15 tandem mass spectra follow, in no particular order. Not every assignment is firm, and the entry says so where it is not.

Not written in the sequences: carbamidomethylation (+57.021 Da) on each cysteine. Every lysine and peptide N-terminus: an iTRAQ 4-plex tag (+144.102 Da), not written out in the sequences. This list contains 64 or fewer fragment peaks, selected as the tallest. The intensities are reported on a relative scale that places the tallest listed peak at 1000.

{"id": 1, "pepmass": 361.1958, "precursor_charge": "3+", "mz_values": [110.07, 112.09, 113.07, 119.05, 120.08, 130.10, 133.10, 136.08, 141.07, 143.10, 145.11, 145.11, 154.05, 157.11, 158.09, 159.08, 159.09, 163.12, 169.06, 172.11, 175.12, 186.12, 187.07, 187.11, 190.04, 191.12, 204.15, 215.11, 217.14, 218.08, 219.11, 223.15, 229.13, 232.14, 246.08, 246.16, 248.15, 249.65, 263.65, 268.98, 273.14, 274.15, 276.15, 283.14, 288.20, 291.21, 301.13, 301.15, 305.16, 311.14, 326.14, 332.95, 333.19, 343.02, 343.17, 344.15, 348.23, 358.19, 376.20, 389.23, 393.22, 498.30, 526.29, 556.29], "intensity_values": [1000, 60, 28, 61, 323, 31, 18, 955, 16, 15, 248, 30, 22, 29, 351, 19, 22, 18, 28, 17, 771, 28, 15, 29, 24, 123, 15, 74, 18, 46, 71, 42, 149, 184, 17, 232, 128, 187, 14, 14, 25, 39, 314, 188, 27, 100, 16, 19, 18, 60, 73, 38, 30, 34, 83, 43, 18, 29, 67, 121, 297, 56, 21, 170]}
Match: MLHYFAR (confidence 0.99)
Monoisotopic mass: 1080.5661 Da | Protein: Beta-mannosidase (Manba, Q8K2I4) | Order not fixed by the main ion series: none
Matched peaks: 110.07 is imm H, 136.08 is imm Y, 175.12 is y1, 158.09 is y1-NH3, 120.08 is imm F, 276.15 is b1, 393.22 is y3, 145.11 is tag ion, 246.16 is y2, 283.14 is int YF-CO, 556.29 is y4, 229.13 is y2-NH3, 248.15 is a1, 191.12 is int FA-CO, 389.23 is b2, 219.11 is int FA, 376.20 is y3-NH3, 112.09 is imm R-NH3, 311.14 is int YF, 498.30 is a3, 157.11 is y1-H2O, 273.14 is int HY-CO, 526.29 is b3, 301.13 is int HY, 263.65 is b3++

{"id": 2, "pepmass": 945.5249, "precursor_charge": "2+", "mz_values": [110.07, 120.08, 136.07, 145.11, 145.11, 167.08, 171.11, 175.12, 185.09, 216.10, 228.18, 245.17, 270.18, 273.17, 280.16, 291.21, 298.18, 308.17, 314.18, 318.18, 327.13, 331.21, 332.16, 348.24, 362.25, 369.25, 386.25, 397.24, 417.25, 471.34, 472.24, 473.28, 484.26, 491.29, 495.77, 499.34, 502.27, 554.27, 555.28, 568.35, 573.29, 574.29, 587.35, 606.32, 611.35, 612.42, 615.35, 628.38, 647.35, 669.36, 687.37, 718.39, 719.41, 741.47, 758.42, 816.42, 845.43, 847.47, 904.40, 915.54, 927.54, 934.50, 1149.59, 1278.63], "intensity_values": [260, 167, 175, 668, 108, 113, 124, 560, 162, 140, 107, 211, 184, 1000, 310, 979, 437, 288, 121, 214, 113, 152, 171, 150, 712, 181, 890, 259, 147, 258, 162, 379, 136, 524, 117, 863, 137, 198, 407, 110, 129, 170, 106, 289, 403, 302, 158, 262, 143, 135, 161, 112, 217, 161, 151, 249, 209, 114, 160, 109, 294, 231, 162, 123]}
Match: QLLLESQSQLDEAK (confidence 0.99)
Monoisotopic mass: 1889.0349 Da | Protein: Ribosome-binding protein 1 (Rrbp1, Q99PL5) | Order not fixed by the main ion series: S6-Q7
Matched peaks: 273.17 is b1, 291.21 is y1, 386.25 is b2, 499.34 is b3, 362.25 is y2, 145.11 is tag ion, 491.29 is y3, 473.28 is y3-H2O, 612.42 is b4, 606.32 is y4, 471.34 is a3, 934.50 is y7, 719.41 is y5, 245.17 is a1, 1149.59 is y9, 741.47 is b5, 216.10 is int SQ, 1278.63 is y10, 847.47 is y6

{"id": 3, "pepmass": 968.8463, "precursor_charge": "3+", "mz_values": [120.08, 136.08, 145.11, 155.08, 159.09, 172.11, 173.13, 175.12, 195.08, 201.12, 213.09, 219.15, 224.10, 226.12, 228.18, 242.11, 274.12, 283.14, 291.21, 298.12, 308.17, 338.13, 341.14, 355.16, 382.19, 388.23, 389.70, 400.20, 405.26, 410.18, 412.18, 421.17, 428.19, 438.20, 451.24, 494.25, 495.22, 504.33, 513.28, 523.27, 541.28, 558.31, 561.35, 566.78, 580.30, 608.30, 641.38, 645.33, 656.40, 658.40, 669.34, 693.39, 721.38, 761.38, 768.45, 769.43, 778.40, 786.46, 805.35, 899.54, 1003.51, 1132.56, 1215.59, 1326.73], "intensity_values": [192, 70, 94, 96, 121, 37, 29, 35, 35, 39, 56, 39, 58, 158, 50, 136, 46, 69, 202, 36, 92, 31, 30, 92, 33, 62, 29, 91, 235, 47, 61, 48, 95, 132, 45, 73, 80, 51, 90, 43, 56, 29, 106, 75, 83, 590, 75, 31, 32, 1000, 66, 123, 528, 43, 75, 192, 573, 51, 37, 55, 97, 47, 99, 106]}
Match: YWNIGPQETVFVPGSWLQPGVNK (confidence 0.99)
Monoisotopic mass: 2903.5214 Da | Protein: Beta-galactosidase (Gm1110, Q0Q237) | Order not fixed by the main ion series: P6-Q7, T9-V12, P13-W16
Matched peaks: 658.40 is y5, 608.30 is b3, 778.40 is b5, 721.38 is b4, 405.26 is y2, 291.21 is y1, 120.08 is imm F, 769.43 is y6-NH3, 226.12 is int PQ, 242.11 is int PGS, 693.39 is a4, 159.09 is imm W, 561.35 is y4, 1326.73 is y11, 1215.59 is b9-H2O, 1003.51 is b7, 155.08 is int GP, 428.19 is int PGSW, 145.11 is tag ion, 308.17 is b1, 355.16 is int PQE, 580.30 is a3, 641.38 is y5-NH3, 494.25 is b2, 136.08 is imm Y, 283.14 is int GPQ, 669.34 is int PGSWLQ, 388.23 is y2-NH3, 412.18 is int GPQE, 224.10 is int PGS-H2O, 541.28 is int PGSWL, 899.54 is y7, 504.33 is y3, 786.46 is y6, 1132.56 is b8, 274.12 is int SW, 761.38 is b5-NH3, 201.12 is int TV, 173.13 is int TV-CO

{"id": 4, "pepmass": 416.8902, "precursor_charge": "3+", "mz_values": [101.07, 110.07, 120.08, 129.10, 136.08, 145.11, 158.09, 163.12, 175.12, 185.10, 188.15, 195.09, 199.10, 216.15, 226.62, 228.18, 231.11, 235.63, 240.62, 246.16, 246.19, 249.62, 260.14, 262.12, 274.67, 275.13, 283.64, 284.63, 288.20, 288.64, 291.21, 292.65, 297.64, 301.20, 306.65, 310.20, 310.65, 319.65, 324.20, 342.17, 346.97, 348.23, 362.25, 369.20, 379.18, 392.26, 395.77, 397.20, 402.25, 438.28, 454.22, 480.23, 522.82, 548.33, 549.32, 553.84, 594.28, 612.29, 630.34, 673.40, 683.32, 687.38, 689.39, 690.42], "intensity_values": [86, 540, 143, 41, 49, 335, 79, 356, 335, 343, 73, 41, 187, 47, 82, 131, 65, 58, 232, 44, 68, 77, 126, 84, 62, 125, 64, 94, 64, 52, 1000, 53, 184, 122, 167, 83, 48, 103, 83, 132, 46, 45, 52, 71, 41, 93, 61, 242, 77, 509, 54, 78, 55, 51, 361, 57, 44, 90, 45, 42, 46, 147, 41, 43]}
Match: DHTNAQFK (confidence 0.99)
Monoisotopic mass: 1247.6502 Da | Protein: NADH dehydrogenase [ubiquinone] iron-sulfur protein 3, mitochondrial (Ndufs3, Q9DCT2) | Order not fixed by the main ion series: none
Matched peaks: 291.21 is y1, 110.07 is imm H, 438.28 is y2, 549.32 is y3-NH3, 145.11 is tag ion, 397.20 is b2, 240.62 is b3-H2O++, 199.10 is b2++, 297.64 is b4-H2O++, 306.65 is b4++, 120.08 is imm F, 342.17 is b5++, 260.14 is b1, 612.29 is b4, 101.07 is imm Q, 480.23 is b3-H2O, 249.62 is b3++, 369.20 is a2, 548.33 is y3-H2O, 683.32 is b5, 594.28 is b4-H2O, 379.18 is b2-H2O

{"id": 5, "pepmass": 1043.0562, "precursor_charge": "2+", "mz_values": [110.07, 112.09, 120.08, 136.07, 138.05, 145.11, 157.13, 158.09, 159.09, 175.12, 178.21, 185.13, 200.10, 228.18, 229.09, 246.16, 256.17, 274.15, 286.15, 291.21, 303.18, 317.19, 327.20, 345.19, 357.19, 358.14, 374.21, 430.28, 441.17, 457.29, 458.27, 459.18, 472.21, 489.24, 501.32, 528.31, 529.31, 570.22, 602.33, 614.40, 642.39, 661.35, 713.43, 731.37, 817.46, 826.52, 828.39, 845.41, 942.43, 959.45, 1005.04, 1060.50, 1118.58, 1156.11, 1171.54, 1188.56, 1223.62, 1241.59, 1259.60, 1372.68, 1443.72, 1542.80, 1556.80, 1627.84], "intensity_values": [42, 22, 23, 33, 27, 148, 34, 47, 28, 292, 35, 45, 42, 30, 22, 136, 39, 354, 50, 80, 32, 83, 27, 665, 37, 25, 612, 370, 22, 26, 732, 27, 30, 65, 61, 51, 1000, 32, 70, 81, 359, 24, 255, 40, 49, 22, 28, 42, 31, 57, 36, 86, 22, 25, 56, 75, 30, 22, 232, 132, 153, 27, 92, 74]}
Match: EAIALAIAQTNNELDAQR (confidence 0.99)
Monoisotopic mass: 2084.0984 Da | Protein: Tektin-2 (Tekt2, Q922G7) | Order not fixed by the main ion series: none
Matched peaks: 529.31 is b4, 458.27 is b3, 345.19 is b2, 374.21 is y3, 430.28 is a3, 642.39 is b5, 274.15 is b1, 175.12 is y1, 713.43 is b6, 1259.60 is y11, 1443.72 is y13, 145.11 is tag ion, 246.16 is a1, 1372.68 is y12, 1556.80 is y14, 1060.50 is y9, 317.19 is a2, 614.40 is a5, 1188.56 is y10, 1627.84 is y15, 602.33 is y5, 489.24 is y4, 501.32 is a4, 959.45 is y8, 1171.54 is y10-NH3, 286.15 is y2-NH3, 158.09 is y1-NH3, 185.13 is int AI, 200.10 is int AQ, 845.41 is y7, 731.37 is y6, 256.17 is int AIA, 357.19 is y3-NH3, 157.13 is int AI-CO, 303.18 is y2, 942.43 is y8-NH3, 472.21 is y4-NH3, 828.39 is y7-NH3, 459.18 is int TNNE, 358.14 is int NNE, 229.09 is int NN, 112.09 is imm R-NH3, 1241.59 is y11-H2O, 826.52 is b7

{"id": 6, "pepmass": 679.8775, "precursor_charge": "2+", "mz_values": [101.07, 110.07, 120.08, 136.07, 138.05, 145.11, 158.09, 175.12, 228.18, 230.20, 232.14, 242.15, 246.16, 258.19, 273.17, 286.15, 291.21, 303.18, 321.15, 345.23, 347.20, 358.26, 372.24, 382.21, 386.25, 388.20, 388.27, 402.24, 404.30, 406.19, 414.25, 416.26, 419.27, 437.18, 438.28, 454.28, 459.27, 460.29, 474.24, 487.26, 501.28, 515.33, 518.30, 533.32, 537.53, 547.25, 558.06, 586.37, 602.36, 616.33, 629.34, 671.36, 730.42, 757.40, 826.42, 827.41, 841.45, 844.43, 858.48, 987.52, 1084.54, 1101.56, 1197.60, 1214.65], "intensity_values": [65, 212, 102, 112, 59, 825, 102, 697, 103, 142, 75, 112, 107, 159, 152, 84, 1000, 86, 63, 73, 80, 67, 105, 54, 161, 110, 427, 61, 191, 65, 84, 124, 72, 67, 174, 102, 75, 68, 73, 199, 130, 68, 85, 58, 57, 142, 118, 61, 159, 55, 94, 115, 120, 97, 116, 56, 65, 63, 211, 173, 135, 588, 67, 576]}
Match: LNEQQSVLQR (confidence 0.99)
Monoisotopic mass: 1357.7436 Da | Protein: Structural maintenance of chromosomes protein 1A (Smc1a, Q9CU62) | Order not fixed by the main ion series: none
Matched peaks: 145.11 is tag ion, 175.12 is y1, 1101.56 is y9, 858.48 is y7, 987.52 is y8, 602.36 is y5, 258.19 is b1, 230.20 is a1, 1084.54 is y9-NH3, 501.28 is b3, 416.26 is y3, 730.42 is y6, 826.42 is b6-H2O, 671.36 is prec-NH3++, 372.24 is b2, 158.09 is y1-NH3, 757.40 is b5, 629.34 is b4, 303.18 is y2, 286.15 is y2-NH3, 515.33 is y4, 101.07 is imm Q, 841.45 is y7-NH3, 844.43 is b6, 827.41 is b6-NH3

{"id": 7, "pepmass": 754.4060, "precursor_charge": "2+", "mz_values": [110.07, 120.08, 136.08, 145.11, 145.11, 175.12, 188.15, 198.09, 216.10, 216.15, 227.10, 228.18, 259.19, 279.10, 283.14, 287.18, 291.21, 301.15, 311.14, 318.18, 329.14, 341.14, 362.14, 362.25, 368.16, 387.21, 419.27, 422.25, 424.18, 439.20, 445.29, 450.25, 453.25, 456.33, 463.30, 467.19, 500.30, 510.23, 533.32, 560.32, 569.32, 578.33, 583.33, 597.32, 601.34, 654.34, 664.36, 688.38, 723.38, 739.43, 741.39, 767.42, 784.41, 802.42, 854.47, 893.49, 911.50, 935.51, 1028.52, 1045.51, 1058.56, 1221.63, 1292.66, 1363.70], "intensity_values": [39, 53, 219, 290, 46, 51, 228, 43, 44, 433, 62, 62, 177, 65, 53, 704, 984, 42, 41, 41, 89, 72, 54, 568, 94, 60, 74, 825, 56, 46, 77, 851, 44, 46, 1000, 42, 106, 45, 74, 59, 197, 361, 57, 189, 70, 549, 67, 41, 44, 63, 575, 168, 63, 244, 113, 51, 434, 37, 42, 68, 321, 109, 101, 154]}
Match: AAYFGIYDTAK (confidence 0.99)
Monoisotopic mass: 1506.7962 Da | Protein: ADP/ATP translocase 2 (Slc25a5, P51881) | Order not fixed by the main ion series: none
Matched peaks: 463.30 is y3, 291.21 is y1, 450.25 is b3, 422.25 is a3, 287.18 is b2, 741.39 is y5, 362.25 is y2, 654.34 is b5, 911.50 is y7, 216.15 is b1, 578.33 is y4, 1058.56 is y8, 145.11 is tag ion, 188.15 is a1, 136.08 is imm Y, 569.32 is a4, 597.32 is b4, 259.19 is a2, 767.42 is b6, 854.47 is y6, 1221.63 is y9, 1292.66 is y10, 368.16 is int YFG, 445.29 is y3-H2O, 1045.51 is b8, 279.10 is int YD, 560.32 is y4-H2O, 283.14 is int YF-CO, 120.08 is imm F, 893.49 is y7-H2O, 439.20 is int AYFG, 723.38 is y5-H2O, 311.14 is int YF, 318.18 is int FGI

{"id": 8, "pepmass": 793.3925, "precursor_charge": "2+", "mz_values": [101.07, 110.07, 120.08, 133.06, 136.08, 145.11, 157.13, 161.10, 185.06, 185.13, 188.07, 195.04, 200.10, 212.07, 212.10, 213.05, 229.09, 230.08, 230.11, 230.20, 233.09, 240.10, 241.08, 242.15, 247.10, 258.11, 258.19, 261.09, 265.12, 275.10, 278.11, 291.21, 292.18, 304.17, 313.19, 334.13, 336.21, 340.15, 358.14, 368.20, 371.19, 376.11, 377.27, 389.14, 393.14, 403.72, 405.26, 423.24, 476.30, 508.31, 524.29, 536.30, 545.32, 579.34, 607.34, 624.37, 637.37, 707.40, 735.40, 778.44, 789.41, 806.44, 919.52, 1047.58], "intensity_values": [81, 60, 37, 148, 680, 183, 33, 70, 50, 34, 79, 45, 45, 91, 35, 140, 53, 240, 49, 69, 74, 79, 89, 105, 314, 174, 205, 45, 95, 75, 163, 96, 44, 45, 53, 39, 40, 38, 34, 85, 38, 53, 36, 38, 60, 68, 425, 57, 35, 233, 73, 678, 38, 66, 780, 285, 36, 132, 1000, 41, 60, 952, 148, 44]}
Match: LFMAQALQEYNN (confidence 0.99)
Monoisotopic mass: 1584.7728 Da | Order not fixed by the main ion series: E9-Y10
Matched peaks: 735.40 is b5, 806.44 is b6, 607.34 is b4, 136.08 is imm Y, 536.30 is b3, 405.26 is b2, 247.10 is y2, 230.08 is y2-NH3, 508.31 is a3, 258.19 is b1, 145.11 is tag ion, 258.11 is int QE, 278.11 is int YN, 133.06 is y1, 919.52 is b7, 707.40 is a5, 242.15 is int LQ, 101.07 is imm Q, 240.10 is int QE-H2O, 230.20 is a1, 579.34 is a4, 393.14 is y3-NH3, 789.41 is b6-NH3, 229.09 is y2-H2O, 313.19 is int QAL, 230.11 is int QE-CO, 200.10 is int AQ, 1047.58 is b8, 778.44 is a6, 371.19 is int LQE, 120.08 is imm F, 377.27 is a2, 185.13 is int AL, 157.13 is int AL-CO

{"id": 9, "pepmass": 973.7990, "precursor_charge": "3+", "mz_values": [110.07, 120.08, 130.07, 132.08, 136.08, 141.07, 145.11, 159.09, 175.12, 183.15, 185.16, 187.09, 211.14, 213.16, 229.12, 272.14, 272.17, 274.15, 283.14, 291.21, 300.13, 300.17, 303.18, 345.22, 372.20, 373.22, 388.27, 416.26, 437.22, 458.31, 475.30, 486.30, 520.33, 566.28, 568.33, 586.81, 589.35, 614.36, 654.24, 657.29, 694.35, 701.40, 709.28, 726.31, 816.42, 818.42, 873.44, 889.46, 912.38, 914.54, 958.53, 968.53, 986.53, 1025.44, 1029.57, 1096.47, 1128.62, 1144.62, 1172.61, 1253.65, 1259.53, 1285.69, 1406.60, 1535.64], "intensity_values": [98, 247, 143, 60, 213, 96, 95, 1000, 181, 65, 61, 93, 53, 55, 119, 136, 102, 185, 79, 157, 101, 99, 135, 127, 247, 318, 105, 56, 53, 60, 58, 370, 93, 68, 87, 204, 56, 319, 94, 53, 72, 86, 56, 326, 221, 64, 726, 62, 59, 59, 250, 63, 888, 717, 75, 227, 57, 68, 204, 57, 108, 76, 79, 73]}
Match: LFYVGDGANDFCPM[+15.9949]GLLAGGDVAFPR (confidence 0.60)
Matched peaks: 120.08 is imm F, 372.20 is y7-H2O++, 136.08 is imm Y, 175.12 is y1, 272.17 is y2, 145.11 is tag ion, 568.33 is b3, 818.42 is y8, 889.46 is y9, 589.35 is y5

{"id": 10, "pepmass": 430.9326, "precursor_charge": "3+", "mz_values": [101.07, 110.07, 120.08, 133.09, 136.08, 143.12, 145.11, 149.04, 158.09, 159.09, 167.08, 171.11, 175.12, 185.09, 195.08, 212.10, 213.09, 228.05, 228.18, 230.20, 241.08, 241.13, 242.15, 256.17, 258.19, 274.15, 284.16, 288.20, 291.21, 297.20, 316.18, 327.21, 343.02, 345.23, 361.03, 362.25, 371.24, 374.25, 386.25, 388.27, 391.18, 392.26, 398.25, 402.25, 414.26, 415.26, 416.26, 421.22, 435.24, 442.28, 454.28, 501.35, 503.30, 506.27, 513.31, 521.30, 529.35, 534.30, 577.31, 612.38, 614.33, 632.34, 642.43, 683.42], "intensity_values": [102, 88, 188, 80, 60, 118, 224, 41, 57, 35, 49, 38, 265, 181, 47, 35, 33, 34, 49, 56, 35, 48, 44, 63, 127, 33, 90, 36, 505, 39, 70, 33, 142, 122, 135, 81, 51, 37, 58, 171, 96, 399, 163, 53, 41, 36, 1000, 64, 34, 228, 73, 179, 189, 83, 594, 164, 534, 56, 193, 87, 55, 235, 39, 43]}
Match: LSALLQETK (confidence 0.99)
Monoisotopic mass: 1289.7798 Da | Protein: General vesicular transport factor p115 (Uso1, Q9Z1Z0) | Order not fixed by the main ion series: none
Matched peaks: 416.26 is b3, 529.35 is b4, 291.21 is y1, 392.26 is y2, 632.34 is y4-NH3, 145.11 is tag ion, 503.30 is y3-H2O, 501.35 is a4, 388.27 is a3, 521.30 is y3, 398.25 is b3-H2O, 258.19 is b1, 345.23 is b2, 101.07 is imm Q, 316.18 is y4-H2O++, 230.20 is a1, 242.15 is int LQ, 642.43 is b5, 374.25 is y2-H2O, 327.21 is b2-H2O

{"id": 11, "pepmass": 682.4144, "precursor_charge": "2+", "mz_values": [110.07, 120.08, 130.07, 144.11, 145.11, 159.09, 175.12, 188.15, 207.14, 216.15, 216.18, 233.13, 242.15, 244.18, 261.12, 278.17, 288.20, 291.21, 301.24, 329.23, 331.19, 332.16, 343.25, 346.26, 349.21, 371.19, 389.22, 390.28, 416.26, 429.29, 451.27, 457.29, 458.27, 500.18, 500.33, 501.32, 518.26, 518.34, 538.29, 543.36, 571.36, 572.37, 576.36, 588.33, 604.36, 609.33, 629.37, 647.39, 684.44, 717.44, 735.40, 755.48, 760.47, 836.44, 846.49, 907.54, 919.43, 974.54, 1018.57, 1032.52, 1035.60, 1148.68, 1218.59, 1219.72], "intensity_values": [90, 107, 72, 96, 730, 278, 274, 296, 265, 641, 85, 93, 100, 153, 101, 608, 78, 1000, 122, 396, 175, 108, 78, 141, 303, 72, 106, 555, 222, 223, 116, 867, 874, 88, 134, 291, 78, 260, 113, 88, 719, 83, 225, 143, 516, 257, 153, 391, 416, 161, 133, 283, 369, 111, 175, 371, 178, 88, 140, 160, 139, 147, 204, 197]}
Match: ALQFLEQVK (confidence 0.99)
Monoisotopic mass: 1362.8115 Da | Protein: T-complex protein 1 subunit zeta (Cct6a, P80317) | Order not fixed by the main ion series: none
Matched peaks: 291.21 is y1, 457.29 is b3, 145.11 is tag ion, 216.15 is b1, 390.28 is y2, 604.36 is b4, 329.23 is b2, 647.39 is y4, 907.54 is y6, 760.47 is y5, 188.15 is a1, 501.32 is y3-NH3, 518.34 is y3, 576.36 is a4, 429.29 is a3, 846.49 is b6, 717.44 is b5, 629.37 is y4-H2O, 1148.68 is y8, 1018.57 is y7-NH3, 1035.60 is y7, 500.33 is y3-H2O, 301.24 is a2, 120.08 is imm F, 389.22 is int LQF, 242.15 is int LQ, 974.54 is b7, 518.26 is int QFLE, 371.19 is int LEQ

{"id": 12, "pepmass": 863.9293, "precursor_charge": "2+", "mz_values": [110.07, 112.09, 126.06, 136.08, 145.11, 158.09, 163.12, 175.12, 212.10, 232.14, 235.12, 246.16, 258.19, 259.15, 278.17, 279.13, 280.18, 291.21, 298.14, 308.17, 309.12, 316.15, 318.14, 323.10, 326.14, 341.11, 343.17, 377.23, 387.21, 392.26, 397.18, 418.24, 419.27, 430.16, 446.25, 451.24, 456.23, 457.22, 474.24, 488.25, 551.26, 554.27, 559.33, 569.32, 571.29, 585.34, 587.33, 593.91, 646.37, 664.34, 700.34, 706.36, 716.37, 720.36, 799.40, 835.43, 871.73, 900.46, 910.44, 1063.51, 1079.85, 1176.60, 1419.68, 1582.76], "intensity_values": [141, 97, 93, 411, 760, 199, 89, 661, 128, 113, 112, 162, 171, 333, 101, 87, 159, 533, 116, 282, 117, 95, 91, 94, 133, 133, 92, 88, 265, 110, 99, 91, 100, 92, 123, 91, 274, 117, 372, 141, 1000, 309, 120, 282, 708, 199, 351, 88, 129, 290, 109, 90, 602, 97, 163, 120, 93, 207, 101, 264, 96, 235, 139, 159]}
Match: YQDLYTVEPNNAR (confidence 0.99)
Monoisotopic mass: 1725.8444 Da | Protein: Voltage-dependent calcium channel subunit alpha-2/delta-1 (Cacna2d1, O08532) | Order not fixed by the main ion series: Q2-D3
Matched peaks: 551.26 is b3, 145.11 is tag ion, 571.29 is y5, 175.12 is y1, 136.08 is imm Y, 474.24 is y4, 554.27 is y5-NH3, 664.34 is b4, 308.17 is b1, 456.23 is y4-H2O, 1063.51 is y9, 1176.60 is y10, 900.46 is y8, 158.09 is y1-NH3, 799.40 is y7, 246.16 is y2, 280.18 is a1, 1419.68 is y12, 326.14 is int PNN, 212.10 is int PN, 457.22 is y4-NH3, 700.34 is y6, 910.44 is b6-H2O, 397.18 is int PNNA, 112.09 is imm R-NH3, 343.17 is y3-NH3

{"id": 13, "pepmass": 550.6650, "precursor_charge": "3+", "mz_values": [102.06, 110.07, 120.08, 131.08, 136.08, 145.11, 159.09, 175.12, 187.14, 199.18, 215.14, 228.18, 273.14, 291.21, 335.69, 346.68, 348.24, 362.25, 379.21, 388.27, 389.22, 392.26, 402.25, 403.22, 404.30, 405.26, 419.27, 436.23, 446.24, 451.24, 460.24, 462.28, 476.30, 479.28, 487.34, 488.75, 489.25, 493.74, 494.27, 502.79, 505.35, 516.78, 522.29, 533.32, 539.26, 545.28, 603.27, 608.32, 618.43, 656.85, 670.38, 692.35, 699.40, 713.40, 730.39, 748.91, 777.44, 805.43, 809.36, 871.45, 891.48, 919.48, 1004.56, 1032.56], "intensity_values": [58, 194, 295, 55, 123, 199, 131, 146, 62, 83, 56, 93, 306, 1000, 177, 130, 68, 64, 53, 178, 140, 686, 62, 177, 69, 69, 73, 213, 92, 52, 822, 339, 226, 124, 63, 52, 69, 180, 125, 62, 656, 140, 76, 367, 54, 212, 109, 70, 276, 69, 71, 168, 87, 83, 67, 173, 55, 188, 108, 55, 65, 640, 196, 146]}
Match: REDFLNLLLTK (confidence 0.99)
Monoisotopic mass: 1648.9756 Da | Protein: Cilia- and flagella-associated protein 251 (Cfap251, E9Q743) | Order not fixed by the main ion series: R1-D3
Matched peaks: 291.21 is y1, 460.24 is b6++, 392.26 is y2, 505.35 is y3, 919.48 is b6, 273.14 is b3++, 120.08 is imm F, 618.43 is y4, 545.28 is b3, 145.11 is tag ion, 1004.56 is a7, 805.43 is b5, 403.22 is b5++, 692.35 is b4, 1032.56 is b7, 516.78 is b7++, 346.68 is b4++, 891.48 is a6, 487.34 is y3-H2O, 187.14 is int LT-CO, 102.06 is imm E, 215.14 is int LT, 777.44 is a5

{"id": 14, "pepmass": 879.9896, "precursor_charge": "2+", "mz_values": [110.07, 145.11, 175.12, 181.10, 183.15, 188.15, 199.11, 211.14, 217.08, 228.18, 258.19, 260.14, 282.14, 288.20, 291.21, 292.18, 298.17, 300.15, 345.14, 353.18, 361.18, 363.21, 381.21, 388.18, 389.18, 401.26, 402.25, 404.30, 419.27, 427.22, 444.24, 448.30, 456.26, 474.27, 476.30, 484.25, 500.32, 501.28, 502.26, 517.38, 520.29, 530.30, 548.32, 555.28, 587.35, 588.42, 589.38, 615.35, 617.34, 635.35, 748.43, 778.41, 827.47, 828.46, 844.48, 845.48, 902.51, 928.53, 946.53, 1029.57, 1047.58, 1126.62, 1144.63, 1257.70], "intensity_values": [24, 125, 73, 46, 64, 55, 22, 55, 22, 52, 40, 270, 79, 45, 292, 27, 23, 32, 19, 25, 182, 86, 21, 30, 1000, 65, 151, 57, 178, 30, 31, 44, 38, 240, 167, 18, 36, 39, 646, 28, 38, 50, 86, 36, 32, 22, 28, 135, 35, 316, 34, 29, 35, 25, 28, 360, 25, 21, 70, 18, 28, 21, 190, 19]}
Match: DEILPTTPISEQK (confidence 0.99)
Monoisotopic mass: 1757.9655 Da | Protein: Small ribosomal subunit protein uS3 (Rps3, P62908) | Order not fixed by the main ion series: none
Matched peaks: 389.18 is b2, 502.26 is b3, 845.48 is y6, 635.35 is y4, 291.21 is y1, 260.14 is b1, 474.27 is a3, 1144.63 is y9, 361.18 is a2, 419.27 is y2, 402.25 is y2-NH3, 615.35 is b4, 145.11 is tag ion, 548.32 is y3, 282.14 is int PTT-H2O, 946.53 is y7, 401.26 is y2-H2O, 183.15 is int LP-CO, 211.14 is int LP, 530.30 is y3-H2O, 181.10 is int PT-H2O, 555.28 is int PISEQ, 827.47 is y6-H2O, 617.34 is y4-H2O, 748.43 is y5, 300.15 is int PTT, 587.35 is a4, 427.22 is int PISE, 1047.58 is y8, 828.46 is y6-NH3, 298.17 is int PIS, 199.11 is int PT, 217.08 is int SE, 1126.62 is y9-H2O, 928.53 is y7-H2O, 345.14 is int SEQ, 1029.57 is y8-H2O, 484.25 is b3-H2O

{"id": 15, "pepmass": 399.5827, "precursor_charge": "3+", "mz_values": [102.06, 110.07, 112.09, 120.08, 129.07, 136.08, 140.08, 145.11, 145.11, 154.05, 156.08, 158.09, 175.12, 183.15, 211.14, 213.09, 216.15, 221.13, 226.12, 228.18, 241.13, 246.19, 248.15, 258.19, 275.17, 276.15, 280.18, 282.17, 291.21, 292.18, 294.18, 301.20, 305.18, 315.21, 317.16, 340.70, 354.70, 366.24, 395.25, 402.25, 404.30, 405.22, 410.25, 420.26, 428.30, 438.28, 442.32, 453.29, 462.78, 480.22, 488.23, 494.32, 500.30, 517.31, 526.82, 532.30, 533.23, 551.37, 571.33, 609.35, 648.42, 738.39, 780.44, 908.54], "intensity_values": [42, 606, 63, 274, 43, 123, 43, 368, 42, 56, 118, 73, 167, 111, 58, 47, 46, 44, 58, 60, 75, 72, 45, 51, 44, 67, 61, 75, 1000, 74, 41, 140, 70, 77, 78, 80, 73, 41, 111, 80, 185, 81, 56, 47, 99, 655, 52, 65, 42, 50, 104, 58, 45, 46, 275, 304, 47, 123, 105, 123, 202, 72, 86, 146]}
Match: FTRPLFK (confidence 0.99)
Monoisotopic mass: 1195.7321 Da | Protein: Leukotriene A-4 hydrolase (Lta4h, P24527) | Order not fixed by the main ion series: T2-R3
Matched peaks: 291.21 is y1, 438.28 is y2, 145.11 is tag ion, 532.30 is b3-NH3, 120.08 is imm F, 648.42 is y4, 551.37 is y3, 292.18 is b1, 453.29 is y6++, 112.09 is imm R-NH3, 275.17 is b3++

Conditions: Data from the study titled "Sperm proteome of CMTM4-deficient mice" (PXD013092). Species of origin: Mus musculus. The sample: material: sperm; itraq mix: Cmtm4 knockout and wild type. Digestion was done with trypsin. Instrument | Q Exactive.